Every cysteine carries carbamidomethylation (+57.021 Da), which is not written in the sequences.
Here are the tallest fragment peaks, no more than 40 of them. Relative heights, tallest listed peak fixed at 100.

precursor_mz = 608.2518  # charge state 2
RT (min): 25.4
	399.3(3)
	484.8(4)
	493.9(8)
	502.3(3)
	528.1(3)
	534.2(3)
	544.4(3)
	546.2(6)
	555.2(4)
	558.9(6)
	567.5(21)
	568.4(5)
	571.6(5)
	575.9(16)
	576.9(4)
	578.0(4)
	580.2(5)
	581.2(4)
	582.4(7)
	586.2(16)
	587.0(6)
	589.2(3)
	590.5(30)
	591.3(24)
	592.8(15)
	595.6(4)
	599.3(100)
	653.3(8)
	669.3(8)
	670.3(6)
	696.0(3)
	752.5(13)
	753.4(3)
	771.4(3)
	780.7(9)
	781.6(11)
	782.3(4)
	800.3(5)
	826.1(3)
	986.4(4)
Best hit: QTWM[+15.9949]NNM[+15.9949]MK (45%); alternatively QTWM[+15.9949]NNMM[+15.9949]K (30%); alternatively QTWMNNM[+15.9949]M[+15.9949]K (20%)
Localization is not certain.
Protein match: DNA topoisomerase 2-beta (TOP2B, Q02880) | Position in protein: 213-221 | Neutral mass: 1214.489 Da
Peak labels, assuming the first: 653.3 is y5 | 800.3 is y6 | 986.4 is y7 | 493.9 is y7++ | 544.4 is y8++ | 399.3 is b3-NH3 | 546.2 is b4-NH3 | 599.3 is precursor-H2O++

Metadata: The sample was prepared from Homo sapiens. Sample conditions: strain: HEK293 (protein source); material: recombinant deubiquitinated TOP2B protein, gel band; method: nano C18 LC-MS/MS, LTQ-Orbitrap Velos Pro, CID top-10. Proteolysis: trypsin. The fragmentation method was CID. Fragments were measured at unit resolution, so match them within 0.5 m/z.